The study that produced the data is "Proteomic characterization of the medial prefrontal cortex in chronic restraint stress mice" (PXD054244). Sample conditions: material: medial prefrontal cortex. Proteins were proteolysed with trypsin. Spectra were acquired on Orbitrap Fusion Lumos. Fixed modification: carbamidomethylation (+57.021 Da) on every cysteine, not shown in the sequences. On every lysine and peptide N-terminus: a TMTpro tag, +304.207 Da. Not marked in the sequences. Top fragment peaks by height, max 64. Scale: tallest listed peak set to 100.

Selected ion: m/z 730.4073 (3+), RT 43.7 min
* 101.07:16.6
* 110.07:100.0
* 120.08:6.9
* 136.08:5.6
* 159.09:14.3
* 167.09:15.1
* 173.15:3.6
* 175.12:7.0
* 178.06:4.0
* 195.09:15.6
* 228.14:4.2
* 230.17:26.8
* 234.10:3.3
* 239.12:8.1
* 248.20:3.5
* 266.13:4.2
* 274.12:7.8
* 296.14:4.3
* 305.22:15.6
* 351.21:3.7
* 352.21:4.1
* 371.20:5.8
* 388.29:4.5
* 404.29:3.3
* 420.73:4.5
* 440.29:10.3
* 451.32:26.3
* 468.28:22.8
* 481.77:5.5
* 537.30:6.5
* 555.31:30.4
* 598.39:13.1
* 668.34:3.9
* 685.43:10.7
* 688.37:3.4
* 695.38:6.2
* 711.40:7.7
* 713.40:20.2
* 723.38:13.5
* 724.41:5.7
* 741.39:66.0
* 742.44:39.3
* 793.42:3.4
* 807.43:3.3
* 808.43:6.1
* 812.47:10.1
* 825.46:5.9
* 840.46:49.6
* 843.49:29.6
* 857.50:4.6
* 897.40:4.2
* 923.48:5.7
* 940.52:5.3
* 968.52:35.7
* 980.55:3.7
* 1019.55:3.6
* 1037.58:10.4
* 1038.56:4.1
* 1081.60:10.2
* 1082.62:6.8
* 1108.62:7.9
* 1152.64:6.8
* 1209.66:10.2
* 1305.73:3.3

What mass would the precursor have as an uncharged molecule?
Take the m/z, subtract 1.00728, multiply what remains by 3, and you get 2188.200 Da.

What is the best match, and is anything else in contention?
YSWVQLAGHTGSFK
Conf.: confident, 99%

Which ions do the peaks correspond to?
imm(Q) 101.07
imm(H) 110.07
imm(F) 120.08
imm(Y) 136.08
imm(W) 159.09
GH-CO internal 167.09
GH internal 195.09
VQ internal 228.14
HT internal 239.12
AGH internal 266.13
SW internal 274.12
GHT internal 296.14
intact tag 305.22
a1 440.29
y1 451.32
b1 468.28
y6-H2O++ 481.77
b2-H2O 537.30
b2 555.31
y2 598.39
y3 685.43
a3 713.40
b3-H2O 723.38
p-H2O+++ 724.41
b3 741.39
a4 812.47
b4 840.46
y5 843.49
a5 940.52
b5 968.52
y6 980.55
y7 1037.58
b6 1081.60
y8 1108.62
b7 1152.64
b8 1209.66

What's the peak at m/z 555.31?
m/z 555.31 is labelled b2, which refers to the first 2 residues (YS), charge 1+.

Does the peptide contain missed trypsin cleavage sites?
Count: 0.

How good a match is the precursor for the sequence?
The theoretical m/z is 730.4048, which gives an error of +3.4 ppm.

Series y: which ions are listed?
y1, y2, y3, y5, y6, y7 and y8.